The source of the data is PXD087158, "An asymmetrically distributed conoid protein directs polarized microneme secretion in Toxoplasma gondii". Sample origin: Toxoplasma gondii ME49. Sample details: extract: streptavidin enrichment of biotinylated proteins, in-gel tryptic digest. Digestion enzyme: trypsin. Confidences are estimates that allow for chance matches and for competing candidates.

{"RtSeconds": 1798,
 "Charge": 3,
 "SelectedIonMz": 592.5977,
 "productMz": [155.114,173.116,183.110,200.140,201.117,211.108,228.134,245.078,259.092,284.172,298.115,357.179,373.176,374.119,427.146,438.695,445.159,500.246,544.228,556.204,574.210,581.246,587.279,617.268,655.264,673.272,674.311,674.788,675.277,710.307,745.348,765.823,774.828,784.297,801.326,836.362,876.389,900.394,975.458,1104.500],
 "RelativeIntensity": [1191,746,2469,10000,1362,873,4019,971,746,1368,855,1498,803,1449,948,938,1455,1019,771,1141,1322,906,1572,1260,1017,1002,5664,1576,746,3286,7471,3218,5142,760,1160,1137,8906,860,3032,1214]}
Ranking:
1) NLEADEEVMASSSEHK, 0.99
PTMs: none
Elemental formula: C71H114N20O31S
Monoisotopic mass: 1774.7680 Da
Precursor error: +1.9 ppm
Taxon: Toxoplasma gondii
Identified fragments: {"284.172": "y2 +HK", "500.246": "y4 +SE", "587.279": "y5 +S", "674.311": "y6 +S", "745.348": "y7 +A", "373.176": "y7++", "876.389": "y8 +M", "438.695": "y8++", "975.458": "y9 +V", "1104.500": "y10 +E", "674.788": "y12++ +DE", "710.307": "y13++ +A", "774.828": "y14++ +E", "228.134": "b2 +NL", "357.179": "b3 +E", "801.326": "b7", "900.394": "b8 +V", "765.823": "y14-H2O++", "211.108": "b2-NH3", "784.297": "b7-NH3", "200.140": "a2", "245.078": "DE internal", "259.092": "EE internal", "374.119": "DEE internal", "445.159": "EADE internal"}